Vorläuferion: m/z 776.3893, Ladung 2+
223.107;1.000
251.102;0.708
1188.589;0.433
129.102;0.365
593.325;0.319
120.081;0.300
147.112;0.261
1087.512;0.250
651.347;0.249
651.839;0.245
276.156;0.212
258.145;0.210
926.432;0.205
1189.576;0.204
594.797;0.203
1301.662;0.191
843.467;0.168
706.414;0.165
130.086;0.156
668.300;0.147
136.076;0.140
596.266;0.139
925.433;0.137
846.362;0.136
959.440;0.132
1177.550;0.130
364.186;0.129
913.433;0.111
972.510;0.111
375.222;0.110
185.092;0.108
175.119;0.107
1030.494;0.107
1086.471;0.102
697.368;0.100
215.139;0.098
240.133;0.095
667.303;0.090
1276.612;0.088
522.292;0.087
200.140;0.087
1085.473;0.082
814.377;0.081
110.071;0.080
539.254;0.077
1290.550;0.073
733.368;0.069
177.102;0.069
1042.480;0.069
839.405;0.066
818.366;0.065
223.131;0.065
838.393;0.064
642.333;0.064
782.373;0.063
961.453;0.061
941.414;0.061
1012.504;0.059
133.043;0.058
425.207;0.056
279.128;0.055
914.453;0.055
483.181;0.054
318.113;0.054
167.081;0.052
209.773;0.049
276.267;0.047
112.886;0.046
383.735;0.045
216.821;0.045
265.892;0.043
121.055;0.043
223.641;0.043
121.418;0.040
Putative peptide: SYLTDEHIAFVEK (99%)
Backbone bonds with an ion: 10 of 12 | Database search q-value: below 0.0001 | Source protein: GTP pyrophosphokinase (BATR1942_11530, A0ABM5LZJ3) | Position in protein: 18-30 | Observed mass: 1550.764 Da
Annotation: 110.071 (imm. H) | 120.081 (imm. F) | 129.102 (y(1)-H2O) | 130.086 (y(1)-NH3) | 136.076 (imm. Y) | 147.112 (y(1)) | 215.139 (LT internal) | 223.107 (a(2)) | 251.102 (b(2)) | 258.145 (y(2)-H2O) | 276.156 (y(2)) | 364.186 (b(3)) | 375.222 (y(3)) | 483.181 (TDEH internal) | 522.292 (y(4)) | 593.325 (y(5)) | 594.797 (y(10)++) | 642.333 (y(11)-H2O++) | 651.347 (y(11)++) | 706.414 (y(6)) | 818.366 (a(7)) | 843.467 (y(7)) | 846.362 (b(7)) | 959.440 (b(8)) | 972.510 (y(8)) | 1030.494 (b(9)) | 1177.550 (b(10)) | 1188.589 (y(10)) | 1276.612 (b(11)) | 1301.662 (y(11))

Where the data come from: Derived from Bacillus atrophaeus ATCC 9372. The sample: strain: ATCC 9372; material: spores; extract: SDS-PAGE single band, trypsin digest. Digestion was done with trypsin. Spectrometer: Q Exactive HF.